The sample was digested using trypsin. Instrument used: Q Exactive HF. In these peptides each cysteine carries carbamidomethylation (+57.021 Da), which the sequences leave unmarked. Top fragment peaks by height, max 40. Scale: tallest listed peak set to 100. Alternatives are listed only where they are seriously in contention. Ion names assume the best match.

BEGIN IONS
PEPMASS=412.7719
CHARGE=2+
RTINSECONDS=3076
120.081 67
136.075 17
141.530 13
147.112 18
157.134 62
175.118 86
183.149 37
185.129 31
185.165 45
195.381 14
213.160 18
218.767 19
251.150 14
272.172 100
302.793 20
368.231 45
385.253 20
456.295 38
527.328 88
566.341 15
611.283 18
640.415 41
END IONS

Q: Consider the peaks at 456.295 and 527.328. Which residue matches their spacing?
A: The separation is 71.033, consistent with alanine (A) at residue mass 71.037.

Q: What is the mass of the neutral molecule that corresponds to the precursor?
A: 823.529 Da, found by subtracting 1.00728 from the m/z and multiplying the difference by 2.

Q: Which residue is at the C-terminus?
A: R = arginine.

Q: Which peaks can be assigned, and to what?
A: 175.118: y1 +R | 385.253: y3 +PI | 456.295: y4 +A | 527.328: y5 +A | 640.415: y6 +I | 185.129: b2 +AL | 368.231: y3-NH3 | 157.134: a2

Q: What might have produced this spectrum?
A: ALIAAPIR
Chance of being right: 99%

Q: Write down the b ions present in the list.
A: b2.

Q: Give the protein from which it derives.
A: UDP-N-acetylglucosamine--N-acetylmuramyl-(pentapeptide) pyrophosphoryl-undecaprenol N-acetylglucosamine transferase (murG, B4F111, Proteus mirabilis), residues 72 to 79.

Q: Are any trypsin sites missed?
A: There are none.